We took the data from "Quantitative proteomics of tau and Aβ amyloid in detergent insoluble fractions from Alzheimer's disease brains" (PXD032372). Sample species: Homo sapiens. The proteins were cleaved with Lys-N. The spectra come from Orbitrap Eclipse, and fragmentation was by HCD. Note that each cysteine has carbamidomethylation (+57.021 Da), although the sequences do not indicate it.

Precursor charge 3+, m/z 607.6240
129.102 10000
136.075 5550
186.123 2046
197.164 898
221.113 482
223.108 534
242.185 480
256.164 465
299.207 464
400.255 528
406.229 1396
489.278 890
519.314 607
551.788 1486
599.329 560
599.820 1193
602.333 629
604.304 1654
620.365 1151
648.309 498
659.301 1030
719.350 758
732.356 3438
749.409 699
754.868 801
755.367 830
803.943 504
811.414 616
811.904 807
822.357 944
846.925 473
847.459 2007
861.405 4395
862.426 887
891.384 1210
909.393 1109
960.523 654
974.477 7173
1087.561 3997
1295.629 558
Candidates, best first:
1. KSPSDSGYSYETIGKTT (0.99)
Modified residues: none
Error: +1.4 ppm
Intensity explained: 24%
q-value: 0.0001
Protein match: Microtubule-associated protein 1B (MAP1B, P46821)
Protein positions: 1914-1930
Observed mass: 1819.850 Da
Residues the ladder does not order: K1-G7, G14-K15
Assignments:
221.113 y2
406.229 y4
519.314 y5
620.365 y6
749.409 y7
659.301 b7
822.357 b8
909.393 b9
891.384 b9-18
299.207 internal IGK
400.255 internal TIGK
136.075 immonium Y